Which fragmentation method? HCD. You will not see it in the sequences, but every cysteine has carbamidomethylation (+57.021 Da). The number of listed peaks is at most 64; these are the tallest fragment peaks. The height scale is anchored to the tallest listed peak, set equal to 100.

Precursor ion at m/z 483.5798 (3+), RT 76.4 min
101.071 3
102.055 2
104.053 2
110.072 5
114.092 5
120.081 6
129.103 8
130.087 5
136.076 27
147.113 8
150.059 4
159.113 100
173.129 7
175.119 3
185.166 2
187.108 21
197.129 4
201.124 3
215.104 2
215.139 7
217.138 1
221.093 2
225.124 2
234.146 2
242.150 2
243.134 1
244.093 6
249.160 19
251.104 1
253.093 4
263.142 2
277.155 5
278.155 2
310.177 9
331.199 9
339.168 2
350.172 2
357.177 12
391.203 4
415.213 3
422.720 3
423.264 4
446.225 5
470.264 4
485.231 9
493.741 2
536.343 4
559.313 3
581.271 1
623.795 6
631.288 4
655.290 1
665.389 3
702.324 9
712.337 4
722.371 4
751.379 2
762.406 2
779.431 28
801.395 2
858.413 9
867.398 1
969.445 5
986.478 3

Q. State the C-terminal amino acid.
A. K, that is, lysine.

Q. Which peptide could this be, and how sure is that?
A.
1) SVYIQGVASEHMK - firm, 99%

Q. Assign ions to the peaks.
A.
y1	147.113
y2	278.155
y3	415.213
y5	631.288
y6	702.324
y7	801.395
y8	858.413
y9	986.478
y9(2+)	493.741
b2	187.108
b3	350.172
y1-H2O	129.103
y1-NH3	130.087
y9-NH3	969.445
y9-NH3(2+)	485.231
a2	159.113
internal IQ	242.150
internal YI-CO	249.160
internal VY	263.142
internal YI	277.155
Imm-Q	101.071
Imm-E	102.055
Imm-M	104.053
Imm-H	110.072
Imm-Y	136.076

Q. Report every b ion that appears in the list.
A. b2 and b3.

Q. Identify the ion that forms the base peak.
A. The ion a2 accounts for m/z 159.113: the first 2 residues (SV), charge 1+, minus CO.